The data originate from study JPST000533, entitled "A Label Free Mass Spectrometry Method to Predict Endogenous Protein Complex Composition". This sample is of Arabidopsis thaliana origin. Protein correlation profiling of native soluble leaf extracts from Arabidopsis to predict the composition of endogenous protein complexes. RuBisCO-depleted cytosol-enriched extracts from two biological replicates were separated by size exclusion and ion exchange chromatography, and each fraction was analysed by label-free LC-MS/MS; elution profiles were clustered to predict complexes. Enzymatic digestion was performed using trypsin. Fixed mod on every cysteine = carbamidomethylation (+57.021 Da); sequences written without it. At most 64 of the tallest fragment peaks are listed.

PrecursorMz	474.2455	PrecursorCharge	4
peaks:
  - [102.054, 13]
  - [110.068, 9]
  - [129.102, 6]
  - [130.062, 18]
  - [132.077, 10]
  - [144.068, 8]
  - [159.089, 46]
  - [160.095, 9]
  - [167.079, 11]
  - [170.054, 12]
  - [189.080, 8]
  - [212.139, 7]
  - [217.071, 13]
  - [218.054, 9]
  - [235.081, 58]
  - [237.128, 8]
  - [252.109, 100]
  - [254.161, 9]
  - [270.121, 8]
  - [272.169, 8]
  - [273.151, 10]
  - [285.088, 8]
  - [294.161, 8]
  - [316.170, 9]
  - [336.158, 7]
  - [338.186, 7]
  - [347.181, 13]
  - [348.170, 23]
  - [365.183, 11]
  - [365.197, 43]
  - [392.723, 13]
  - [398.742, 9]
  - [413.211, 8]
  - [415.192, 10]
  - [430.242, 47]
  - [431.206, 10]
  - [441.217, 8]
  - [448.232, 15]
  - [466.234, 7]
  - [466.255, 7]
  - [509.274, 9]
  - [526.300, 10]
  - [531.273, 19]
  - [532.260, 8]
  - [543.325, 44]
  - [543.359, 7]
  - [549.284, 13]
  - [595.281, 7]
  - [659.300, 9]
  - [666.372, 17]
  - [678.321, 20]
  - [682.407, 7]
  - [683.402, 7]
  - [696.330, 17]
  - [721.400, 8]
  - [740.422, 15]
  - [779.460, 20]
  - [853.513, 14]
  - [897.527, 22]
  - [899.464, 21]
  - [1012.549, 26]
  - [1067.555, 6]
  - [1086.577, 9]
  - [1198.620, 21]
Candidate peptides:
1. NHITTEWDTPRPSARL	0.99
PTMs: none; Molecular formula: C82H128N26O26; Monoisotopic mass: 1892.9493 Da; Precursor error: +1.9 ppm; Matched intensity: 55%; Backbone bonds with an ion: 8 of 15; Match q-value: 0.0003; Measured neutral mass: 1892.953 Da
Peak annotations:
102.05: Imm-E
159.09: Imm-W
235.08: b2-NH3
252.11: b2
254.16: int(PR)
272.17: y5^2+
338.19: y9^3+
347.18: b3-H2O
348.17: b3-NH3
365.20: b3
398.74: y7^2+
448.23: b4-H2O
466.23: b4
526.30: y5-NH3
543.33: y5
549.28: b5-H2O
678.32: b6-H2O
682.41: y6-NH3
696.33: b6
779.46: y7-NH3
897.53: y8
1012.55: y9
1198.62: y10